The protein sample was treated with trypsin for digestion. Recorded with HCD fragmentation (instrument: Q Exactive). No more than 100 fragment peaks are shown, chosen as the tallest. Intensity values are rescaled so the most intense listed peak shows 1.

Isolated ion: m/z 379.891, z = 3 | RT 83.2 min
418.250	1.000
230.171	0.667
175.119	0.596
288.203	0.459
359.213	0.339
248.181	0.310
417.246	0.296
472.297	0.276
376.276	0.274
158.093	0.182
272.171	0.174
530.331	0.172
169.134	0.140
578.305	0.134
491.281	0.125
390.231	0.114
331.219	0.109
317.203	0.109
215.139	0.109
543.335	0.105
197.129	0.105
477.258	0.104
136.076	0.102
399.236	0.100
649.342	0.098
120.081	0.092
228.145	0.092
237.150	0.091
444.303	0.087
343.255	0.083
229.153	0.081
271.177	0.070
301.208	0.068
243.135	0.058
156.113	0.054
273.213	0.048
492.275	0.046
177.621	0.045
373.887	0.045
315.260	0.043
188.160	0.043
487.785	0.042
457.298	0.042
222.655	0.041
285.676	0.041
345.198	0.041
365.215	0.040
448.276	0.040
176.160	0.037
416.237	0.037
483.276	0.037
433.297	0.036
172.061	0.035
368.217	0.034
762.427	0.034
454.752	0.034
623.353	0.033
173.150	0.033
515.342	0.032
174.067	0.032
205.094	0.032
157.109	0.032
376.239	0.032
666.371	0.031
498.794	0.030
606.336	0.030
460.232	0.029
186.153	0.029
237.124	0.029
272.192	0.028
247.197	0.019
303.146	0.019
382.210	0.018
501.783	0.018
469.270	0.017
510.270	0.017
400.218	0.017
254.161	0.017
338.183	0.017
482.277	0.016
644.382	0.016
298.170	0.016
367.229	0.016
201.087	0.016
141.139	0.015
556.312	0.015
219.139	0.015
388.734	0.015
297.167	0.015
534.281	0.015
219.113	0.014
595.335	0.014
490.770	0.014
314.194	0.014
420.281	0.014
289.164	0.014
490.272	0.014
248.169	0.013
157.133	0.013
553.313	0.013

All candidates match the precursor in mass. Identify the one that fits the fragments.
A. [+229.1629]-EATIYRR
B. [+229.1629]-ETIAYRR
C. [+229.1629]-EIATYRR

C - [+229.1629]-EIATYRR.

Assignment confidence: 99%
Annotated peaks: 136.076 is Imm-Y | 157.109 is y1-H2O+ | 158.093 is y1-NH3+ | 175.119 is y1+ | 230.171 is intact tag | 289.164 is y4-H2O++ | 298.170 is y4++ | 314.194 is y2-NH3+ | 331.219 is y2+ | 359.213 is b1+ | 373.887 is precursor-H2O+++ | 390.231 is y6++ | 444.303 is a2+ | 472.297 is b2+ | 477.258 is y3-NH3+ | 482.277 is b6++ | 515.342 is a3+ | 543.335 is b3+ | 578.305 is y4-NH3+ | 595.335 is y4+ | 644.382 is b4+ | 649.342 is y5-NH3+ | 666.371 is y5+ | 762.427 is y6-NH3+